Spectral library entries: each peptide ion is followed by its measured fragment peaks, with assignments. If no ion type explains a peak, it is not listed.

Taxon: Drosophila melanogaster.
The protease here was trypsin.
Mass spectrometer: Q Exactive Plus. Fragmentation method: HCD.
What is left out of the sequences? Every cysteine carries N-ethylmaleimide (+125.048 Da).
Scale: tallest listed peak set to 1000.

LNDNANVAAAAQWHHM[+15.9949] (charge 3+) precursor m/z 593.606
(1038.458, 1000) y9
(967.420, 833) y8
(896.384, 788) y7
(825.346, 679) y6
(228.134, 523) b2
(440.171, 447) y3
(303.112, 388) y2
(415.158, 354) NDNA internal
(484.213, 316) y8^2+
(519.731, 315) y9^2+
(200.140, 307) a2
(214.119, 290) AAA internal
(448.695, 274) y7^2+
(754.309, 265) y5
(211.108, 263) b2-NH3
(776.343, 253) y14^2+
(741.353, 236) b7
(642.285, 232) b6
(974.459, 216) y9-CH4SO
(903.423, 201) y8-CH4SO
(724.324, 191) b7-NH3
(661.808, 190) y12^2+
(832.386, 178) y7-CH4SO
(626.290, 175) y11^2+
(166.053, 170) y1
(285.156, 166) ANV internal
(1137.526, 152) y10
(343.161, 143) b3
(761.350, 140) y6-CH4SO
(718.826, 139) y13^2+
(833.370, 138) y15^2+
(569.267, 138) y10^2+
(625.257, 136) b6-NH3
(344.120, 126) NDN internal
(301.115, 107) DNA internal
(313.629, 92) y4^2+
Match probability: 0.99

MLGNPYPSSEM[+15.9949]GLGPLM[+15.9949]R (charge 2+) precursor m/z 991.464
(1306.615, 1000) y12
(1242.616, 487) y12-CH4SO
(653.811, 428) y12^2+
(1566.737, 326) y14
(217.137, 255) a2
(416.196, 236) b4
(1502.728, 235) y14-CH4SO
(659.284, 235) b6-NH3
(783.868, 223) y14^2+
(175.119, 220) y1
(676.314, 176) b6
(245.132, 166) b2
(589.312, 159) y5
(233.129, 135) PY-CO internal
(496.223, 111) b5-NH3
(751.870, 100) y14-CH4SO^2+
(261.123, 91) PY internal
(759.422, 89) y7
(648.316, 84) a6
(735.343, 82) y13^2+
(1122.526, 82) y10
(388.201, 82) a4
(302.152, 81) b3
(285.156, 79) LGN internal
(1145.562, 75) y11-CH4SO
(375.165, 67) NPY internal
(622.313, 60) y12-CH4SO^2+ iso1
(401.168, 59) PSSE internal
(269.124, 56) GNP internal
(399.169, 55) b4-NH3
(513.249, 55) b5
(228.134, 52) GLG internal
(532.291, 47) y4
(621.814, 44) y12-CH4SO^2+
Match probability: 0.99